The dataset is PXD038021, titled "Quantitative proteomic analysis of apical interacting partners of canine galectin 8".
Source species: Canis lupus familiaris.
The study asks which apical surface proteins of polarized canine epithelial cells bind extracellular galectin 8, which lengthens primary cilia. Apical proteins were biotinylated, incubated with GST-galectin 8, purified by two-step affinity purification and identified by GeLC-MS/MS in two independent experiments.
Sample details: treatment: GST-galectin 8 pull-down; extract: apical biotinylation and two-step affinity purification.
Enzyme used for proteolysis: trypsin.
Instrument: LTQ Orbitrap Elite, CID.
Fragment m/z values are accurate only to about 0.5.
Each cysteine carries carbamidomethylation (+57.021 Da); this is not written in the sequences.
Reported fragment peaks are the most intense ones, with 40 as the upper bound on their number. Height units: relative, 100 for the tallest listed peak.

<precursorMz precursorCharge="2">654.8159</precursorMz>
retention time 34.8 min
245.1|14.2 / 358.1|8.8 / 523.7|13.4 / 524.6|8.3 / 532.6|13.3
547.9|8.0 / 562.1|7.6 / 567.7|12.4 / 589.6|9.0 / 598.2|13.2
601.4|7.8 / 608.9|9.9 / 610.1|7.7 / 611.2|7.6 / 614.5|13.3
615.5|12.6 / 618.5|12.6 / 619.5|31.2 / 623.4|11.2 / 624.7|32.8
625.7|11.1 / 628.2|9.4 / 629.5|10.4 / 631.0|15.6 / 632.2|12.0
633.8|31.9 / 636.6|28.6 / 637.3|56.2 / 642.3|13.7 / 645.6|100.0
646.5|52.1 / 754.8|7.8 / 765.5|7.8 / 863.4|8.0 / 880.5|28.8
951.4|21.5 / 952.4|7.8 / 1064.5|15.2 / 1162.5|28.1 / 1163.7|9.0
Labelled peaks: 637.3 (y5), 765.5 (y6), 880.5 (y7), 951.4 (y8), 1064.5 (y9), 589.6 (y10^2), 245.1 (b2), 358.1 (b3), 1162.5 (b10), 863.4 (y7-17), 523.7 (y9-18^2), 645.6 (precursor-18^2), 952.4 (y8+i), 1163.7 (b10+i)
Candidates:
  MLLADQGQSW(diox)K (prob. 85%)
Share of listed intensity explained: 45%; Backbone bonds with an ion: 7 of 10; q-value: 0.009